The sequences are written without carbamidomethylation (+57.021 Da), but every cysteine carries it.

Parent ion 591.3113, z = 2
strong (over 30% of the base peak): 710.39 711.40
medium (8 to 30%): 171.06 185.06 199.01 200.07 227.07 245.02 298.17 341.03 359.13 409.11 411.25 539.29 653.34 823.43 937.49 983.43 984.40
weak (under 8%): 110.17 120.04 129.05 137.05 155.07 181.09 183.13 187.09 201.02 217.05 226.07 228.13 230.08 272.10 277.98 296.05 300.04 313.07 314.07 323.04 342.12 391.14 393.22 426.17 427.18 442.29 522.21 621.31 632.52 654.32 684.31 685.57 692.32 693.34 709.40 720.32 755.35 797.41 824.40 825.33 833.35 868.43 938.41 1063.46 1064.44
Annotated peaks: 185.06 is y1+ +R[Label:13C(6)15N(4)]; 298.17 is y2+ +L; 411.25 is y3+ +L; 539.29 is y4+ +Q; 653.34 is y5+ +N; 710.39 is y6+ +G; 823.43 is y7+ +I; 937.49 is y8+ +N; 245.02 is b2+ +ED; 359.13 is b3+ +N; 393.22 is y3-H2O+; 522.21 is y4-NH3+; 692.32 is y6-H2O+; 227.07 is b2-H2O+; 341.03 is b3-H2O+; 217.05 is a2+; 654.32 is y5+ isotope; 711.40 is y6+ isotope; 824.40 is y7+ isotope; 938.41 is y8+ isotope
Likeliest peptide: EDNIGNQLLR[Label:13C(6)15N(4)]
Estimated probability: 0.99
Theoretical neutral mass: 1180.6076 Da | Explained intensity: 56% | Bond coverage: 8 of 9 | Organism: Homo sapiens | Neutral mass: 1180.608 Da | Order not fixed by the main ion series: E1-D2

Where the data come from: The sample material stems from Homo sapiens. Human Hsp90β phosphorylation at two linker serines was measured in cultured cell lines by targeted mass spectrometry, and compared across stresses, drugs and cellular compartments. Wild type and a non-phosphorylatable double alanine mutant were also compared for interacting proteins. Data acquired on Orbitrap Fusion. Fragment masses are of low resolution, good to about 0.5 m/z.